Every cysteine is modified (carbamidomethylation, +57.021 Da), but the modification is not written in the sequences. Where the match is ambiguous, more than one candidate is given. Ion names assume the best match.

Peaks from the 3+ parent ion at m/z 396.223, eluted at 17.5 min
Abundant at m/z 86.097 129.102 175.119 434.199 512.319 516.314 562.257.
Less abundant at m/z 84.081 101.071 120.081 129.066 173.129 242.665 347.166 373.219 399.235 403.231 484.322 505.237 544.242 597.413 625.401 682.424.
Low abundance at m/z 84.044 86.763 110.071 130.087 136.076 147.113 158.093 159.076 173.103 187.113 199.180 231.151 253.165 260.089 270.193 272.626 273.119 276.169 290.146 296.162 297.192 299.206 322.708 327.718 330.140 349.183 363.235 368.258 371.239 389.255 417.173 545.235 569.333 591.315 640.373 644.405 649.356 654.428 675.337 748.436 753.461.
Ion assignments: 175.119 -> y1+; 290.146 -> y2+; 347.166 -> y3+; 434.199 -> y4+; 505.237 -> y5+; 562.257 -> y6+; 675.337 -> y7+; 270.193 -> b2+; 399.235 -> b3+; 512.319 -> b4+; 625.401 -> b5+; 682.424 -> b6+; 753.461 -> b7+; 158.093 -> y1-NH3+; 273.119 -> y2-NH3+; 330.140 -> y3-NH3+; 417.173 -> y4-NH3+; 544.242 -> y6-H2O+; 545.235 -> y6-NH3+; 272.626 -> y6-H2O++; 253.165 -> b2-NH3+; 371.239 -> a3+; 484.322 -> a4+; 654.428 -> a6+; 101.071 -> internal GA-CO; 129.066 -> internal GA; 159.076 -> internal AS; 260.089 -> internal SGD; 84.044 -> imm. E-H2O; 86.097 -> imm. L/I
Best candidate: IRELIGASGDR (almost certain)
Modifications: none | Formula: C49H87N17O17 | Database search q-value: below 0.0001 | Protein match: Clustered mitochondria protein homolog (CLU1, A0A8S8ZTN5) | Protein's organism: Sordaria macrospora | Residues whose order the peaks leave open: I1-R2

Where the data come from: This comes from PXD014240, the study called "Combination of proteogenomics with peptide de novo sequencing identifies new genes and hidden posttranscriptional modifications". Sample: Sordaria macrospora. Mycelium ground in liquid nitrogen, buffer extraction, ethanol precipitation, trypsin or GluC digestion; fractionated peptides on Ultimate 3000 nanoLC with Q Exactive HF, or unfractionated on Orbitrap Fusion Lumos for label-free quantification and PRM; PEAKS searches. Experimental condition: strain: R19027 (wild type); genotype: wild type; genome: PRJNA391581; material: mycelium; time: 7 days; medium: BMM liquid medium; method: trypsin digestion, pH 8. The enzyme used for digestion was trypsin.